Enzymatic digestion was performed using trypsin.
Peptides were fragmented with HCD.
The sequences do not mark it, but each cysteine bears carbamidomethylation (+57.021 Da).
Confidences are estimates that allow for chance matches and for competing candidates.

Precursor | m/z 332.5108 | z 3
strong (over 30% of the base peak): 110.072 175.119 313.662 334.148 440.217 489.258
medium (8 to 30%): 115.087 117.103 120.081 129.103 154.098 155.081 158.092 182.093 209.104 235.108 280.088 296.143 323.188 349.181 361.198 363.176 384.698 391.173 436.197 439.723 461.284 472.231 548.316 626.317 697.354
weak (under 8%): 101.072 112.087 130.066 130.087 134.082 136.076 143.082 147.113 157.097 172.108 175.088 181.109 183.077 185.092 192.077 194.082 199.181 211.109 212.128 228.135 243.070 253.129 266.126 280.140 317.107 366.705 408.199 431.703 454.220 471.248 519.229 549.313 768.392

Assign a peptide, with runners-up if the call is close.
- VQAAHQWR (99%)

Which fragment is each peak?
101.072 → imm. Q
110.072 → imm. H
112.087 → imm. R-17
115.087 → internal AA-28
143.082 → internal AA
158.092 → y1-17
175.119 → y1
181.109 → internal AH-28
209.104 → internal AH
211.109 → b2-17
228.135 → b2
266.126 → internal HQ
280.140 → internal AAH
313.662 → y4^2+
349.181 → y5^2+
361.198 → y2
384.698 → y6^2+
408.199 → internal QAAH
440.217 → y7-17^2+
471.248 → y3-18
472.231 → y3-17
489.258 → y3
626.317 → y4
697.354 → y5
768.392 → y6

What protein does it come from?
Voltage-dependent calcium channel subunit alpha-2/delta-1 (CACNA2D1, P54289, Homo sapiens), residues 107 to 114; number of other genes with the same peptide: 1.

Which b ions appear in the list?
b2.

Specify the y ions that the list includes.
y1, y2, y3, y4, y5 and y6.

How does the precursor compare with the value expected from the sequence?
A theoretical m/z of 332.5105 puts the error at +0.9 ppm.